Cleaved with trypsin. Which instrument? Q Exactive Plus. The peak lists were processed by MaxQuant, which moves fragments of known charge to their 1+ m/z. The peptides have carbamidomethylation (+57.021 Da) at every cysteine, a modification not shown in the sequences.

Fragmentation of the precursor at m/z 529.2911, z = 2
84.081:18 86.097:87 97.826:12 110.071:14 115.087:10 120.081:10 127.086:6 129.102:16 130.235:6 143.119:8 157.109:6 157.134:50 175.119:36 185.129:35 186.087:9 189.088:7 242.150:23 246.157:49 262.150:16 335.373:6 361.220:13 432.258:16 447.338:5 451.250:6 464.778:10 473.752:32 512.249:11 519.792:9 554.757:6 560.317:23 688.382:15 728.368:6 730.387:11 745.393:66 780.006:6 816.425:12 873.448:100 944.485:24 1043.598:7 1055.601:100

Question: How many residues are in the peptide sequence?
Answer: The peptide is 11 residues long.

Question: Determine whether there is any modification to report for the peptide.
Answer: Negative.

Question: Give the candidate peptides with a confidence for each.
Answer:
* LAGAGQQAVSR | 0.99

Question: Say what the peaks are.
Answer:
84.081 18 ?
86.097 87 immonium L/I
97.826 12 ?
110.071 14 ?
115.087 10 ?
120.081 10 ?
127.086 6 ?
129.102 16 ?
130.235 6 ?
143.119 8 ?
157.109 6 y1-H2O
157.134 50 a2
175.119 36 y1
185.129 35 b2
186.087 9 int(GQ)
189.088 7 ?
242.150 23 b3
246.157 49 ?
262.150 16 y2
335.373 6 ?
361.220 13 y3
432.258 16 y4
447.338 5 ?
451.250 6 ?
464.778 10 ?
473.752 32 ?
512.249 11 ?
519.792 9 ?
554.757 6 ?
560.317 23 y5
688.382 15 y6
728.368 6 y7-NH3
730.387 11 ?
745.393 66 y7
780.006 6 ?
816.425 12 y8
873.448 100 y9
944.485 24 y10
1043.598 7 ?
1055.601 100 ?

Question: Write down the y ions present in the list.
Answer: y1, y2, y3, y4, y5, y6, y7, y8, y9 and y10.

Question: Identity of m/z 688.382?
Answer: That peak, m/z 688.382, is y6: the last 6 residues (QQAVSR), charge 1+.

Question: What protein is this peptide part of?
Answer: HAMP domain-containing protein (mcpS_6, A0A0C7AJ79), residues 281 to 291 (not unique: other genes encoding it, 6).

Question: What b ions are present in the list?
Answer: b2 and b3.